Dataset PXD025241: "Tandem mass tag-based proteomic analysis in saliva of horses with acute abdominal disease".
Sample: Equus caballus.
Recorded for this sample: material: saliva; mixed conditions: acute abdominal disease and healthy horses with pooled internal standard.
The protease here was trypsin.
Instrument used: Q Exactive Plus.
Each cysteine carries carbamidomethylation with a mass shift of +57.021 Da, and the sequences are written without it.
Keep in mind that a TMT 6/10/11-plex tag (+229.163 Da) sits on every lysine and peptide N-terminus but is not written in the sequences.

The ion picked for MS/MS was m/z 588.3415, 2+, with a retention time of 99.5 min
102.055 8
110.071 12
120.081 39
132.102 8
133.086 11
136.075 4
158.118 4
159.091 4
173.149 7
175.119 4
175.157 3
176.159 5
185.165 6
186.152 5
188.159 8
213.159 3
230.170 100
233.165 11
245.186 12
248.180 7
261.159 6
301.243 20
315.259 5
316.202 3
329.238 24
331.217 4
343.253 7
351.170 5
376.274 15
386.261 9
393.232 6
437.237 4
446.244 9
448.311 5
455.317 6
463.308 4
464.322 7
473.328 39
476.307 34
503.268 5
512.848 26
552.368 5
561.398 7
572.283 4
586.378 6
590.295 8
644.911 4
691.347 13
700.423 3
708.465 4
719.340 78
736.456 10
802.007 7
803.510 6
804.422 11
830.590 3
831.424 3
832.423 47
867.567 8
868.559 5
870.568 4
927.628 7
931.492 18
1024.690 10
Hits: {"TDGSEIVLL": "99%"}
Precursor mass error: +3.1 ppm
Bonds covered: 8 of 8
Peak assignments: 102.055 [imm E], 132.102 [y1], 230.170 [intact tag], 245.186 [y2], 331.217 [b1], 446.244 [b2], 503.268 [b3], 572.283 [b4-H2O], 586.378 [y5], 590.295 [b4], 691.347 [a5], 719.340 [b5], 832.423 [b6], 931.492 [b7]